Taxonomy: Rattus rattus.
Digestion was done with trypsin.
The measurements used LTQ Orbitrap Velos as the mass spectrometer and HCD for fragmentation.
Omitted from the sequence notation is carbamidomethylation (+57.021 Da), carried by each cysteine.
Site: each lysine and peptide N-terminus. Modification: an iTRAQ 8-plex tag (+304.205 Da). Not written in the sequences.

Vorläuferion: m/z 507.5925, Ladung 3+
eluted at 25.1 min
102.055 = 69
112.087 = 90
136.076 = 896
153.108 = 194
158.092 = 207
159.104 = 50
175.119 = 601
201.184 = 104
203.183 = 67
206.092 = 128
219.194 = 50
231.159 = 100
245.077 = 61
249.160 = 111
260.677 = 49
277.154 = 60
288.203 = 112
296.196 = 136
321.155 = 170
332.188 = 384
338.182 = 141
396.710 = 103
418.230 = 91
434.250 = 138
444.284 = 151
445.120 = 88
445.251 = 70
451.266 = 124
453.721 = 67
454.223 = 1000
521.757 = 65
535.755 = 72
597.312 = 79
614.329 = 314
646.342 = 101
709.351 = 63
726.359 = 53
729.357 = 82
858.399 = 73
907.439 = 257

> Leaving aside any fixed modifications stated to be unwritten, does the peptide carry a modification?
None.

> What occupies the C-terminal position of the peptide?
Residue: arginine (R).

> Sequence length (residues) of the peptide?
Number of residues: 9.

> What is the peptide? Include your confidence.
{"RSDEDYLYR": "very strong, 99%"}

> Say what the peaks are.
{"b5++": 454.22, "immonium Y": 136.08, "y1": 175.12, "b3++": 332.19, "y4": 614.33, "b5": 907.44, "y1-NH3": 158.09, "y2-NH3": 321.16, "y2": 338.18, "y3": 451.27, "int(YL-CO)": 249.16, "b4++": 396.71, "b3-NH3": 646.34, "b1++": 231.16, "immonium R-NH3": 112.09, "y5": 729.36, "y6": 858.40, "b6++": 535.76, "immonium E": 102.06, "int(DE)": 245.08, "int(YL)": 277.15}

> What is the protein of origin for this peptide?
NADPH--cytochrome P450 reductase (Por, P00388, Rattus norvegicus), residues 568 to 576.